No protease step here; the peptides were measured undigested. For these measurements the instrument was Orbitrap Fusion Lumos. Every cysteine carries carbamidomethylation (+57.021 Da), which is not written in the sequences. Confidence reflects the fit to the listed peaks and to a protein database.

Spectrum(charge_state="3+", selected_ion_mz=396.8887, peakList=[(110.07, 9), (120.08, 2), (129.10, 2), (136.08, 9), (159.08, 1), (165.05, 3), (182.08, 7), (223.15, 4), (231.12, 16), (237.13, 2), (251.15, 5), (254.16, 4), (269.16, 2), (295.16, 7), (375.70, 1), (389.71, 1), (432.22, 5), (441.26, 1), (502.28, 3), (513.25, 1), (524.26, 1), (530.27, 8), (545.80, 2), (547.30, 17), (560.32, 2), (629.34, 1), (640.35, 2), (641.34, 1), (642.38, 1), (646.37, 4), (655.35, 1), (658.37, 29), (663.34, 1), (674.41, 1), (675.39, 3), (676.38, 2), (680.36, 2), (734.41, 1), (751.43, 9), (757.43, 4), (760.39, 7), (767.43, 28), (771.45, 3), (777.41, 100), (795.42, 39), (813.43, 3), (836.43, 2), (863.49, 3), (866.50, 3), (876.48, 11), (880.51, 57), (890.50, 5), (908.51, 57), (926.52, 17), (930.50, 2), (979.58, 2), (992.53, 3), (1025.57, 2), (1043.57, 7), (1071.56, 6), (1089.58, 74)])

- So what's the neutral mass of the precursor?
  Result 1187.644 Da; calc: (m/z − 1.00728) × 3.

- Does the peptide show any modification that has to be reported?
  No, nothing to report.

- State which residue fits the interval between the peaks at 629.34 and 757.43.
  Subtraction gives 128.09, which matches the residue mass of lysine (K) (128.09).

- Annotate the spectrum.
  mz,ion
182.08,y1
295.16,y2
432.22,y3
560.32,y4
836.43,y6
992.53,y7
1089.58,y8
629.34,b5
757.43,b6
1071.56,y8-H2O
876.48,b7-H2O
530.27,int. PRFE
658.37,int. PRFEK
795.42,int. PRFEKH
110.07,immonium H
120.08,immonium F
136.08,immonium Y

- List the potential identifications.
  VPRFEKHLY
Assignment confidence: firm

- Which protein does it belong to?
  Interferon-related developmental regulator 2 (IFRD2, Q12894, Homo sapiens), residues 411 to 419.